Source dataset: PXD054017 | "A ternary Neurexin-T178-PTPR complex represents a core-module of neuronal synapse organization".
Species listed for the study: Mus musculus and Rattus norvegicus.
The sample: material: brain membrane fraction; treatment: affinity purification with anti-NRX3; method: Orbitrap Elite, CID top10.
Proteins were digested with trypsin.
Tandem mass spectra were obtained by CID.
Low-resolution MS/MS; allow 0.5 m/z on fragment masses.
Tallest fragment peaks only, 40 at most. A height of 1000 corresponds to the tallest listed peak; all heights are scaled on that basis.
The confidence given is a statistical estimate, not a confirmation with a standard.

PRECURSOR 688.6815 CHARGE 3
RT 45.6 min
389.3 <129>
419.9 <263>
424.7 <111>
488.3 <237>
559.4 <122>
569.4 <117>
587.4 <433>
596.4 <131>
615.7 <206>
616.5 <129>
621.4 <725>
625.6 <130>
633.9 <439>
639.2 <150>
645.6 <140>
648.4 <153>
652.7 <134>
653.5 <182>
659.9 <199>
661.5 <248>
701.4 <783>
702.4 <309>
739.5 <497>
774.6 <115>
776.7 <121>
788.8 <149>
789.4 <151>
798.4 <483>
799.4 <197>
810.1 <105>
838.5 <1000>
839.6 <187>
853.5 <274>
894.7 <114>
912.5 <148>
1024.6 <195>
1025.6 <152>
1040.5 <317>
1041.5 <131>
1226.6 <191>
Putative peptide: SDRPLNDNQWHNVVITR (0.99)
Elemental formula: C88H138N30O28
Theoretical neutral mass: 2063.0297 Da
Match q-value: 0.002
Order not fixed by the main ion series: P4-L5, N6-D7, I15-R17
Marked peaks: y3+ (389.3); y4+ (488.3); y5+ (587.4); y6+ (701.4); y7+ (838.5); y7++ (419.9); y8+ (1024.6); y10++ (633.9); y14++ (853.5); y15+++ (621.4); y16+++ (659.9); b5+ (569.4); b7+ (798.4); b8+ (912.5); b9+ (1040.5); b10+ (1226.6); b12++ (739.5); b13++ (788.8); b14+++ (559.4); y6+ isotope (702.4); b7+ isotope (799.4); y7+ isotope (839.6); y8+ isotope (1025.6); b9+ isotope (1041.5)